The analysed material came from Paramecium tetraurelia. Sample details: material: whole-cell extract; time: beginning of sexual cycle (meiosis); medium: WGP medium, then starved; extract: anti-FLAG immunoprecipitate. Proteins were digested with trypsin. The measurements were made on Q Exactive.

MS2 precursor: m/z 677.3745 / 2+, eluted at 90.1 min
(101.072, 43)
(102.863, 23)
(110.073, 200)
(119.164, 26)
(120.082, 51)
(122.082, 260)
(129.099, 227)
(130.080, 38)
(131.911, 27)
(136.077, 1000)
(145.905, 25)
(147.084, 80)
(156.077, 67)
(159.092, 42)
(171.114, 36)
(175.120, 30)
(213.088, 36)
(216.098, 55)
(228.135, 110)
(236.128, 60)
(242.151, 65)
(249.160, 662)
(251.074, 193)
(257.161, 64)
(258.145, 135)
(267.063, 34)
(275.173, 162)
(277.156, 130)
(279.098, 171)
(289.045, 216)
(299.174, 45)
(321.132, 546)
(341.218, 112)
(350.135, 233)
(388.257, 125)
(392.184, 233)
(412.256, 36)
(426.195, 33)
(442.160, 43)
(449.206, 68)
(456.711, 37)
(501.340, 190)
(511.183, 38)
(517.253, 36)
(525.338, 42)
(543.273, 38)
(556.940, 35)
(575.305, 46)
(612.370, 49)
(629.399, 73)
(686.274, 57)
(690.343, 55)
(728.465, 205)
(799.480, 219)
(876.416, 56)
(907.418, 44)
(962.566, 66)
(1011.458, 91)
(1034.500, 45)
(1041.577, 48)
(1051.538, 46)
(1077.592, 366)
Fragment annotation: 275.173 [y2 +QK]; 388.257 [y3 +I]; 501.340 [y4 +L]; 629.399 [y5 +Q]; 728.465 [y6 +V]; 962.566 [y8 +YA]; 1077.592 [y9 +D]; 277.156 [b2 +LY]; 392.184 [b3 +D]; 257.161 [y2-H2O]; 258.145 [y2-NH3]; 612.370 [y5-NH3]; 249.160 [a2]; 171.114 [int. AV]; 228.135 [int. VQ]; 242.151 [int. QL]; 279.098 [int. YD]; 299.174 [int. AVQ]; 341.218 [int. VQL]; 350.135 [int. DYA]; 412.256 [int. AVQL]; 442.160 [int. YDY]; 449.206 [int. DYAV]; 101.072 [immonium Q]; 136.077 [immonium Y]
What it could be:
1. LYDYAVQLIQK | 99%
Modified residues: none; Elemental formula: C64H100N14O18; Mass error: +0.3 ppm; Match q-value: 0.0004; Observed mass: 1352.734 Da